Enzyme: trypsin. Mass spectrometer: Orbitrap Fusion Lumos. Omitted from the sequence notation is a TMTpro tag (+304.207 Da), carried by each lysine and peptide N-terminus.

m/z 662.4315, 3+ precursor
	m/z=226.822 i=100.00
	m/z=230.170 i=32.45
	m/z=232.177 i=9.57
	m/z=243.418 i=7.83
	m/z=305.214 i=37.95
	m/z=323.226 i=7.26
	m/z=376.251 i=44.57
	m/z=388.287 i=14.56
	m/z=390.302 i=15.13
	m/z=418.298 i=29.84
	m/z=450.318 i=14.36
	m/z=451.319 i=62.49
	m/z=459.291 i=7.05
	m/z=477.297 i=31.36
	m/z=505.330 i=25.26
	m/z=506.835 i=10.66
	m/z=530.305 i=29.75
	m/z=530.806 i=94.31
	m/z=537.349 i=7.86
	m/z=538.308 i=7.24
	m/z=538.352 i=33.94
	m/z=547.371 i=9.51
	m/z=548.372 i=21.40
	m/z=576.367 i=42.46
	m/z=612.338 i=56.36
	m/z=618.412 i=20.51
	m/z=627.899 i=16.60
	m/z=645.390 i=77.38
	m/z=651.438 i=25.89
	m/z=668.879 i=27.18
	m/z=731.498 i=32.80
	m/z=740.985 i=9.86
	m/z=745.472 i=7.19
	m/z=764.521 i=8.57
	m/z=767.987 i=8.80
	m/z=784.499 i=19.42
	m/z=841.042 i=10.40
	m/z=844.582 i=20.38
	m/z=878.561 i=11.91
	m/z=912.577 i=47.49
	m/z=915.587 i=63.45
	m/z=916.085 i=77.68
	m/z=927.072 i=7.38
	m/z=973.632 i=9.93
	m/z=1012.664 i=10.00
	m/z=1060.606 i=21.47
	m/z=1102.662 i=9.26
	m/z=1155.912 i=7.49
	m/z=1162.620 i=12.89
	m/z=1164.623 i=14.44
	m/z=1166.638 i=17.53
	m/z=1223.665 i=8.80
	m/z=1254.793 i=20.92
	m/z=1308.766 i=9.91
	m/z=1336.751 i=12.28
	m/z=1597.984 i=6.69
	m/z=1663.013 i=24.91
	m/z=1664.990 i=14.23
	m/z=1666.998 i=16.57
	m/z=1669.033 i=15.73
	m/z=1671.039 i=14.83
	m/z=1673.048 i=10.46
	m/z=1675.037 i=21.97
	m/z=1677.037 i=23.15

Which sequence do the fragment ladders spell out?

The precursor at m/z 662.4315, charge 3+, has a neutral mass of 1984.273 Da.

y series, C-terminal end first, starting from the mass of water plus a proton (19.018):
y1 451.319: +432.301 = K(+304.21)
y3 1012.664: +561.345 = possibly E + K(+304.21) (order not shown)
y5 1254.793: +242.129 = possibly E + L/I (order not shown)
The last y ion falls 730.49 short of MH+, which corresponds to a gap, not read here

b-ion ladder, read starting at the N-terminus, from a single proton (1.007):
b1 418.298: +417.291 = L/I with the terminal +304.21
b2 505.330: +87.032 = S
b3 618.412: +113.082 = L/I
b4 731.498: +113.086 = L/I
b5 844.582: +113.084 = L/I
b6 973.632: +129.050 = E
b7 1102.662: +129.030 = E
What remains between the final b ion and the whole peptide (MH+, less water)? 864.61 = maybe K(+304.21) + K(+304.21)

The complement of y 451.319 lies 432.31 from b 1102.662: K(+304.21)

LSLIIEEKK is the matched peptide, and its calculated mass is 1984.275 Da. Caveat: nothing in these steps tells L from I.

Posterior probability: 0.99
Ions assigned: tag ion = 305.214; a1 = 390.302; b1 = 418.298; y1 = 451.319; b2 = 505.330; y3++ = 506.835; b3 = 618.412; y5++ = 627.899; b4 = 731.498; y7++ = 740.985; b8++ = 767.987; y8++ = 784.499; b5 = 844.582; b6 = 973.632; y3 = 1012.664; b7 = 1102.662; y5 = 1254.793
Apparently also in the isolation window: RAQSVVDYLISK (3+), giving y2 = 538.352; y3 = 651.438; y4 = 764.521; b7 = 1060.606; b8 = 1223.665; b9 = 1336.751